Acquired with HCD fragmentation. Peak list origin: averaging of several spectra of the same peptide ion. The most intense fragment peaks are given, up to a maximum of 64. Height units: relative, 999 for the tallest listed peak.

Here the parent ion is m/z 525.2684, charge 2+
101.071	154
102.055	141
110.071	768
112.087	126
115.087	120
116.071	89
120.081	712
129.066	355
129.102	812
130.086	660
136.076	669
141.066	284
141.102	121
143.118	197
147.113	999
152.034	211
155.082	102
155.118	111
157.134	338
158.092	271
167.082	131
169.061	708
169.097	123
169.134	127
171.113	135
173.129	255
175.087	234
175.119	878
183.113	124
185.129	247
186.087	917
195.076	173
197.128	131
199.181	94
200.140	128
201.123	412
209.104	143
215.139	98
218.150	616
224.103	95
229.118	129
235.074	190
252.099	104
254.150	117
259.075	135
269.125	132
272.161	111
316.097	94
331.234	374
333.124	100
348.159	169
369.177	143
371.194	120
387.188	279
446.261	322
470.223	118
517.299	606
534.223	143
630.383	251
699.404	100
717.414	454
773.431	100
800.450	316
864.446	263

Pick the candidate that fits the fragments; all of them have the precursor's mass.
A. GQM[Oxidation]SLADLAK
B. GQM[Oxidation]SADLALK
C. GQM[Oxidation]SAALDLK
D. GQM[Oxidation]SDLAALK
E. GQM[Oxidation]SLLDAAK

Select A (GQM[Oxidation]SLADLAK). Matched b and y ion counts: 10 for A, 7 for B, 6 for C, 7 for D and 8 for E.

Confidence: secure, 99%
Fragment assignments: [(101.071, "Imm-Q"), (129.102, "y1-H2O"), (130.086, "y1-NH3"), (147.113, "y1"), (158.092, "a2"), (169.061, "b2-NH3"), (186.087, "b2"), (200.140, "y2-H2O"), (201.123, "y2-NH3"), (218.150, "y2"), (254.150, "int(SLA-H2O)"), (269.125, "b3-CH4SO"), (272.161, "int(SLA)"), (316.097, "b3-NH3"), (331.234, "y3"), (333.124, "b3"), (348.159, "int(M[Oxidation]SL)"), (371.194, "int(ADLA)"), (387.188, "int(SLAD)"), (446.261, "y4"), (517.299, "y5"), (630.383, "y6"), (699.404, "y7-H2O"), (717.414, "y7"), (800.450, "y8-CH4SO"), (864.446, "y8")]